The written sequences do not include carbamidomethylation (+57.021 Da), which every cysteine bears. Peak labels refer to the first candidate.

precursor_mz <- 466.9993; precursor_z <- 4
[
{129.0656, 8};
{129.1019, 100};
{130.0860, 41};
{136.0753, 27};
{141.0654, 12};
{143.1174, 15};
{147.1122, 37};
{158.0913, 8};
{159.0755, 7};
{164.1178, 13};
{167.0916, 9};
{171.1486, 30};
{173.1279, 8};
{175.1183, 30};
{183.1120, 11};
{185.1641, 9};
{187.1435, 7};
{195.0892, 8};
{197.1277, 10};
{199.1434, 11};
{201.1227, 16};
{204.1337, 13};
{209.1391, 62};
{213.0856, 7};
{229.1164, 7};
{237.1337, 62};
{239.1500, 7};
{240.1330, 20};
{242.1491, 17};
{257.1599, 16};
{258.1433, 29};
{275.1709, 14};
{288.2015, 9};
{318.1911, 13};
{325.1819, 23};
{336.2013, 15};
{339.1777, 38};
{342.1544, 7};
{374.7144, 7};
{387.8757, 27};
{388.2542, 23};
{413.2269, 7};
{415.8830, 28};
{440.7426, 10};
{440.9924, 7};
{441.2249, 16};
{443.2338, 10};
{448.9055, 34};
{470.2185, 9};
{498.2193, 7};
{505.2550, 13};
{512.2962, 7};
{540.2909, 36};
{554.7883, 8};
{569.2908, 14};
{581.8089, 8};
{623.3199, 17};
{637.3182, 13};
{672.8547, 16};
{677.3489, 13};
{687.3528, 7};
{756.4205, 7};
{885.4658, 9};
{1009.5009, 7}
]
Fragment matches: no assignments
What it could be: unassigned
Observed mass: 1863.968 Da

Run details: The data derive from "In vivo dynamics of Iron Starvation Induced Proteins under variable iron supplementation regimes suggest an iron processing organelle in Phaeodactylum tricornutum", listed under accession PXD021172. The sample is from Phaeodactylum tricornutum. For digestion, trypsin was used. The peptides were measured on Q Exactive Plus.